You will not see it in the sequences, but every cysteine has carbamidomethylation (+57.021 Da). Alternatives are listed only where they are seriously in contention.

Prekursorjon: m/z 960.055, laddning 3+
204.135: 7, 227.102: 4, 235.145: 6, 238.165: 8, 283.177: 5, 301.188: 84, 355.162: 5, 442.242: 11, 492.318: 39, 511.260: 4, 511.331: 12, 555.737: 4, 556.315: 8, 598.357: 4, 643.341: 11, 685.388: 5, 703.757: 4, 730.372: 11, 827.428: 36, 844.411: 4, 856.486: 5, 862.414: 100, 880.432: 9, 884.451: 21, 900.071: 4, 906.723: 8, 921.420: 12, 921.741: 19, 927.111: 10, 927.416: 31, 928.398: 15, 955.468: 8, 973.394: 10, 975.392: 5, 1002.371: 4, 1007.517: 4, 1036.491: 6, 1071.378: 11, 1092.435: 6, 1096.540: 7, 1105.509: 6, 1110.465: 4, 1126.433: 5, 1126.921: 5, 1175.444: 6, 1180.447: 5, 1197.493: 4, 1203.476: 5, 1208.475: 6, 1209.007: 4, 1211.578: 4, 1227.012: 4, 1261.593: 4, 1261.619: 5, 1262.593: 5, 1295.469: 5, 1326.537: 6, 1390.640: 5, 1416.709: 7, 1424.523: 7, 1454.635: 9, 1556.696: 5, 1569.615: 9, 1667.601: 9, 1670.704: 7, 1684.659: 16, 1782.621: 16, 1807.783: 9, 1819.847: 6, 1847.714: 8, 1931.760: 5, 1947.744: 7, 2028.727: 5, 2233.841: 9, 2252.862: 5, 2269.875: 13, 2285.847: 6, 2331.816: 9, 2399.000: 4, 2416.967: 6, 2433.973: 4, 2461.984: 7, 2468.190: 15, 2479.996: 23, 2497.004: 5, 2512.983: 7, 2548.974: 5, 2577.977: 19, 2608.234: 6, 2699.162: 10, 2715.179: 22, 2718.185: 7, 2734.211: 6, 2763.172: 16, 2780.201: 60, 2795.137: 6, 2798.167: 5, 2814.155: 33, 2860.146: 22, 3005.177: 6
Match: GRLDSS(ph)EMDHSENEDYTM(ox)SSPLPGK
P(correct): 0.50
Other contenders: GRLDS(ph)SEMDHSENEDYTM(ox)SSPLPGK (prob. 0.45)
Localization is not certain.
Source protein: Sister chromatid cohesion protein PDS5 homolog B (PDS5B, Q9NTI5)
Protein positions: 1172-1196
Taxon: Homo sapiens
Annotated peaks (top candidate):
| m/z | ion |
|---|---|
| 301.188 | y3 |
| 927.416 | precursor-H3PO4+++ |
| 2479.996 | b22-H3PO4 |
| 2577.977 | b22 |
| 1684.659 | b15-H3PO4 |
| 1782.621 | b15 |
| 2269.875 | b20-H3PO4 |
| 511.331 | y5 |
| 1071.378 | b9 |
| 442.242 | b4 |
| 973.394 | b9-H3PO4 |
| 1569.615 | b14-H3PO4 |
| 1667.601 | b14 |
| 1454.635 | y13 |
| 1807.783 | y16 |
| 1847.714 | b16-H3PO4 |
| 204.135 | y2 |
| 1424.523 | b12 |
| 1670.704 | y15 |
| 1096.540 | y10 |
| 1175.444 | y20++ |
| 1326.537 | b12-H3PO4 |
| 283.177 | y3-H2O |
| 2028.727 | b17-H2O |
| 1295.469 | b11 |
| 685.388 | y7 |
| 703.757 | b12-H2O++ |
| 1197.493 | b11-H3PO4 |
| 1211.578 | y11 |
| 511.260 | b5-H2O |
| 1110.465 | b10-H3PO4 |
| 555.737 | b10-H3PO4++ |
| 598.357 | y6 |

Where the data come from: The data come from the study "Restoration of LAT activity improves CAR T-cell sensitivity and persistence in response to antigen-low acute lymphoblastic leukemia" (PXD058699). The material is from Homo sapiens. Protease for the digest: trypsin. The instrument used was Q Exactive HF-X. Fragment peaks have been charge-reduced to 1+ wherever their charge could be determined.